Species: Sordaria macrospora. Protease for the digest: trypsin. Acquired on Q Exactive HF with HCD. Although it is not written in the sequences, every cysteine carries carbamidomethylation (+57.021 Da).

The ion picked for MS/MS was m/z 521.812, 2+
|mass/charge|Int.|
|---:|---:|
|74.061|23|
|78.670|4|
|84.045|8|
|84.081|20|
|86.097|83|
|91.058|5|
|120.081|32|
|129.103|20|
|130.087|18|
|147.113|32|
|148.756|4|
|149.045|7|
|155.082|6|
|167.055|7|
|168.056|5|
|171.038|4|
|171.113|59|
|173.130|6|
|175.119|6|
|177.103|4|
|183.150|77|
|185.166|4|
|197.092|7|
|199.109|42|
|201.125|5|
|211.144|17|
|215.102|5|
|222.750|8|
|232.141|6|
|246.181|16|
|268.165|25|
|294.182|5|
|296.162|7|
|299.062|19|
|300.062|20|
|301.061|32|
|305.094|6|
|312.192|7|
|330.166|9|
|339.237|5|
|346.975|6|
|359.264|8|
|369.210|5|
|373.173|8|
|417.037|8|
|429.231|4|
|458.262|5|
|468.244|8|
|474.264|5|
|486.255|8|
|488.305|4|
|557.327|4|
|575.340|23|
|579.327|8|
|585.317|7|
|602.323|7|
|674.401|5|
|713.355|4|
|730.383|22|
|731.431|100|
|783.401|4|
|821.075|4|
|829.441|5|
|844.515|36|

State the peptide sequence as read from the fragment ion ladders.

The precursor at m/z 521.812 with charge 2+ has a neutral mass of 1041.609 Da.

We read the y series from the C-terminus, starting from water plus a proton (19.018):
y1 147.113: +128.095 = K
y2 246.181: +99.068 = V
y3 359.264: +113.083 = L/I
y4 488.305: +129.041 = E
y5 575.340: +87.035 = S
y6 674.401: +99.061 = V
y7 731.431: +57.030 = G
y8 844.515: +113.084 = L/I
From the last y ion to the whole peptide (MH+): 198.10 = a gap consistent with P + T

The b ions, taken from the N-terminus, build up from a proton (1.007):
b2 199.109: +198.102 = a gap consistent with P + T
b3 312.192: +113.083 = L/I
b4 369.210: +57.018 = G

Sequence with mass gaps: <gap 198.102>LGVSELVK. I and L are not distinguished.

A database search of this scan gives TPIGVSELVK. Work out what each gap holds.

- TP: calculated 198.100, observed 198.102
The peptide's calculated mass is 1041.607 Da.

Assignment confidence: secure
Annotation: 731.431 [y7], 86.097 [imm L/I], 183.150 [int PI-CO], 171.113 [a2], 199.109 [b2], 844.515 [y8], 147.113 [y1], 268.165 [int PIG], 575.340 [y5], 74.061 [a1], 129.103 [y1-H2O], 84.081 [imm K-NH3], 130.087 [y1-NH3], 211.144 [int PI], 246.181 [y2], 330.166 [int SEL], 84.045 [imm E-H2O], 359.264 [y3], 373.173 [int GVSE], 312.192 [b3], 369.210 [b4], 674.401 [y6], 294.182 [b3-H2O], 429.231 [int VSEL], 557.327 [y5-H2O], 488.305 [y4]